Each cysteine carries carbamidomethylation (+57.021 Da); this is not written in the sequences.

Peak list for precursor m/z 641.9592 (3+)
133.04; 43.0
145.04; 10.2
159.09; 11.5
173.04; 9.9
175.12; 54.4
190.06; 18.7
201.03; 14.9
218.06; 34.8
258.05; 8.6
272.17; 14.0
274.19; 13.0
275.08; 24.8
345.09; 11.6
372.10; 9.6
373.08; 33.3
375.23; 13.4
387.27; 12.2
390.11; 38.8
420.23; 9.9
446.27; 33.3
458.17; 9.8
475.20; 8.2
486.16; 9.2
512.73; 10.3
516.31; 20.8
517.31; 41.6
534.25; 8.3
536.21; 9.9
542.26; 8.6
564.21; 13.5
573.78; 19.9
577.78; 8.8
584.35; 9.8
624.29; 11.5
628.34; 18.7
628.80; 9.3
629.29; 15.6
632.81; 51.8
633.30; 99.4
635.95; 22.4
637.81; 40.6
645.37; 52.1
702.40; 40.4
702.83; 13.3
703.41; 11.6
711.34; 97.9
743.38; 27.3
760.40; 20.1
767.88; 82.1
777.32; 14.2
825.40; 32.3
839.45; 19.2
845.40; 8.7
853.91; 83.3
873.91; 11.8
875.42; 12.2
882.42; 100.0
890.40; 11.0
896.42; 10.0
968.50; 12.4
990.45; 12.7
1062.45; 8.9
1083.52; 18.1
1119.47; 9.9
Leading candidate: CGGDLFQRDDDQAATVR (0.99)
Mods: only the fixed ones
Chemical formula: C77H122N26O30S
Calculated mass: 1922.8541 Da
Precursor mass error: +0.9 ppm
Explained intensity: 62%
Protein's organism: Frankia alni
Observed mass: 1922.856 Da
Peak labels:
133.04,a1
175.12,y1
190.06,a2
218.06,b2
274.19,y2
275.08,b3
372.10,b4-H2O
375.23,y3
390.11,b4
446.27,y4
517.31,y5
573.78,y10^2
628.34,y6-NH3
628.80,y11-H2O^2
629.29,y11-NH3^2
635.95,parent-H2O^3
637.81,y11^2
645.37,y6
702.83,y12-NH3^2
711.34,y12^2
760.40,y7
767.88,y13^2
825.40,y14^2
845.40,y15-NH3^2
853.91,y15^2
873.91,y16-NH3^2
875.42,y8
882.42,y16^2
990.45,y9

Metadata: Material from Frankia alni ACN14a was analysed. The sample: strain: ACN14a. The peptides come from proteins digested with trypsin. Instrument = Q Exactive.